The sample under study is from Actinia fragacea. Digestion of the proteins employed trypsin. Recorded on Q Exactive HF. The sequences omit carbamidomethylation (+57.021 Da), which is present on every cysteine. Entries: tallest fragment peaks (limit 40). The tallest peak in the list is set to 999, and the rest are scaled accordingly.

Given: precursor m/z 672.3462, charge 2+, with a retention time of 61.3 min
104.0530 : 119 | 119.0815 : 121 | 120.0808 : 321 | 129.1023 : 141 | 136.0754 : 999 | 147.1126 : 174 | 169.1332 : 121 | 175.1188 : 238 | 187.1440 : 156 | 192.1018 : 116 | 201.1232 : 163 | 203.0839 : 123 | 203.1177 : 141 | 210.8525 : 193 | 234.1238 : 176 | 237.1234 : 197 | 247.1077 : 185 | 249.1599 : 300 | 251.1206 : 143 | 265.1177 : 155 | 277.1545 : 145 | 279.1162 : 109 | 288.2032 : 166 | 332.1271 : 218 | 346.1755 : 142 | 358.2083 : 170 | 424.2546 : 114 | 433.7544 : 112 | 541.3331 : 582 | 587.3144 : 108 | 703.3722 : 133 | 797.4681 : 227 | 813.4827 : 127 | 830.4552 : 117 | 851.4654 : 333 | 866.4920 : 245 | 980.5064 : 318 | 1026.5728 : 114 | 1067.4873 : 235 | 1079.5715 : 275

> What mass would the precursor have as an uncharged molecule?
Using (m/z − 1.00728) × 2, the mass is 1342.678 Da.

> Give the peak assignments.
175.1188 [y1 +R], 288.2032 [y2 +L], 851.4654 [y7], 980.5064 [y8 +E], 1079.5715 [y9 +V], 265.1177 [b2 +YT], 247.1077 [b2-H2O], 346.1755 [b3-H2O], 237.1234 [a2], 136.0754 [Imm-Y]

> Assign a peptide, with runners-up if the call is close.
YTVESAEYLLR (prob. 0.99)

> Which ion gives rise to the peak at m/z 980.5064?
m/z 980.5064 is labelled y8, which refers to the last 8 residues (ESAEYLLR), charge 1+.

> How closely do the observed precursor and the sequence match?
The error is +0.7 ppm relative to the theoretical m/z of 672.3457.

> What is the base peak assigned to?
Assignment for m/z 136.0754: Imm-Y, i.e. the immonium ion of tyrosine.

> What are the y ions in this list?
y1, y2, y7, y8 and y9.